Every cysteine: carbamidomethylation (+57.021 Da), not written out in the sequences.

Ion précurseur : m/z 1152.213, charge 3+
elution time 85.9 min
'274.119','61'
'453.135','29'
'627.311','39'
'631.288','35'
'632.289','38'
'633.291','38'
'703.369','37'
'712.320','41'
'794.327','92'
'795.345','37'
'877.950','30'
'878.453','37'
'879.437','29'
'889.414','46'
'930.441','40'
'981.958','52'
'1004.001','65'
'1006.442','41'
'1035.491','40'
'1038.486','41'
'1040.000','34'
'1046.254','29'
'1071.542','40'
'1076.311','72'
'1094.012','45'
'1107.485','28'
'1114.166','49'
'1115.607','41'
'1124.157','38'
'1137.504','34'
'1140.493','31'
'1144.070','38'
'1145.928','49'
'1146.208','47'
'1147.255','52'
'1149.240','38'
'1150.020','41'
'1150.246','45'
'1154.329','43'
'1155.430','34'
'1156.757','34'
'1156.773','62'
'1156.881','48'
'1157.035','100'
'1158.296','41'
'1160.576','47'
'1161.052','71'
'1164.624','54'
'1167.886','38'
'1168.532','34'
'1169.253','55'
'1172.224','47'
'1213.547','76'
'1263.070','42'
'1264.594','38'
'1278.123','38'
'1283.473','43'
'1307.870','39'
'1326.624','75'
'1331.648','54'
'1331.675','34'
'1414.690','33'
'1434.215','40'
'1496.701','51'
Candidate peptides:
- LCEYDLIDLQNAHDGDHGFVLVYQDYLTK (prob. 0.90)
Modifications: only the fixed ones
Calculated monoisotopic mass: 3453.6187 Da
Matched intensity: 25%
Annotation:
'274.119','61' [b2]
'453.135','29' [?]
'627.311','39' [?]
'631.288','35' [?]
'632.289','38' [?]
'633.291','38' [?]
'703.369','37' [?]
'712.320','41' [?]
'794.327','92' [b6]
'795.345','37' [?]
'877.950','30' [y15++]
'878.453','37' [y15++ M+1]
'879.437','29' [?]
'889.414','46' [b7-H2O]
'930.441','40' [y7]
'981.958','52' [?]
'1004.001','65' [y17++]
'1006.442','41' [?]
'1035.491','40' [?]
'1038.486','41' [?]
'1040.000','34' [?]
'1046.254','29' [?]
'1071.542','40' [?]
'1076.311','72' [?]
'1094.012','45' [?]
'1107.485','28' [b19++]
'1114.166','49' [?]
'1115.607','41' [?]
'1124.157','38' [?]
'1137.504','34' [?]
'1140.493','31' [?]
'1144.070','38' [?]
'1145.928','49' [?]
'1146.208','47' [precursor-H2O+++]
'1147.255','52' [?]
'1149.240','38' [?]
'1150.020','41' [?]
'1150.246','45' [?]
'1154.329','43' [?]
'1155.430','34' [?]
'1156.757','34' [?]
'1156.773','62' [?]
'1156.881','48' [?]
'1157.035','100' [b20++]
'1158.296','41' [?]
'1160.576','47' [y20++]
'1161.052','71' [?]
'1164.624','54' [?]
'1167.886','38' [?]
'1168.532','34' [?]
'1169.253','55' [?]
'1172.224','47' [?]
'1213.547','76' [b21++]
'1263.070','42' [b22++]
'1264.594','38' [?]
'1278.123','38' [?]
'1283.473','43' [?]
'1307.870','39' [?]
'1326.624','75' [?]
'1331.648','54' [?]
'1331.675','34' [?]
'1414.690','33' [?]
'1434.215','40' [?]
'1496.701','51' [?]

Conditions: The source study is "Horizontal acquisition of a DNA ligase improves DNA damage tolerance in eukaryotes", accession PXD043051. The sample material stems from Adineta vaga. Conditions of this sample: material: whole animal soluble protein extract. Proteolysis was carried out with trypsin. Spectra from timsTOF Pro.